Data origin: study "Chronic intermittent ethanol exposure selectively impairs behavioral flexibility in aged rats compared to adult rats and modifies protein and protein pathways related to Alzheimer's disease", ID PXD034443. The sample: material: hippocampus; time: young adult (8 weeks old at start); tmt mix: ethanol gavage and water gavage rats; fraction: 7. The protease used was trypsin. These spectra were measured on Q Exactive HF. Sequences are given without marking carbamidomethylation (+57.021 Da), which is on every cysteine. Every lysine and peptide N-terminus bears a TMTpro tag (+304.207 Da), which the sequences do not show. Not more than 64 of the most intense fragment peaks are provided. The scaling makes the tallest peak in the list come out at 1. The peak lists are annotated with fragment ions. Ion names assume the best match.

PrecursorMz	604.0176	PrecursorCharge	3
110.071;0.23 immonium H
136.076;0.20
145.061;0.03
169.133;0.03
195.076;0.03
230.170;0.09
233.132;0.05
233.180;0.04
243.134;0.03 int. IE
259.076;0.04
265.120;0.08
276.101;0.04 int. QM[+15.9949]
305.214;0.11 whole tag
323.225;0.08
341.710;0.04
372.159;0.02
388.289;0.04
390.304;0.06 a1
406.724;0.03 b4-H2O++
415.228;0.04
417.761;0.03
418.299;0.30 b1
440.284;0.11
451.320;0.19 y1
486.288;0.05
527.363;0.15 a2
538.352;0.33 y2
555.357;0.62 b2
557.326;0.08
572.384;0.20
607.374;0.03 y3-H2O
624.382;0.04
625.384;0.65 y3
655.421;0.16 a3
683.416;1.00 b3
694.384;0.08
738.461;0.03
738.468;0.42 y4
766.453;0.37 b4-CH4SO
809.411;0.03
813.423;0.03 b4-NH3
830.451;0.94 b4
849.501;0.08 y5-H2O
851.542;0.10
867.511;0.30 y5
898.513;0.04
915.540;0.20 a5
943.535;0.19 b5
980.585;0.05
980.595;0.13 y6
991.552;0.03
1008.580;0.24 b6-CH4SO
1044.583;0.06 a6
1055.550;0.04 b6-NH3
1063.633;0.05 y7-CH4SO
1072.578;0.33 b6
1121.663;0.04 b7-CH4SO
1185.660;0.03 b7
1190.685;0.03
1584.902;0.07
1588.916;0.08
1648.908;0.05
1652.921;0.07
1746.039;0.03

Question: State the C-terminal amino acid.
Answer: Residue: lysine (K).

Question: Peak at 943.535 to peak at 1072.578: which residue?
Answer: The spacing comes out at 129.043. That corresponds to glutamate (E), residue mass 129.043.

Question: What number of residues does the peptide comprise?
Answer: 10 residues long.

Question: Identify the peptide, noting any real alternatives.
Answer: LHQM[+15.9949]IELSSK
Certainty: 0.99

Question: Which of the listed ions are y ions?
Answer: y1, y2, y3, y4, y5 and y6.

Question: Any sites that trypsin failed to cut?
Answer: Zero.

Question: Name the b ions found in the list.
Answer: b1, b2, b3, b4, b5, b6 and b7.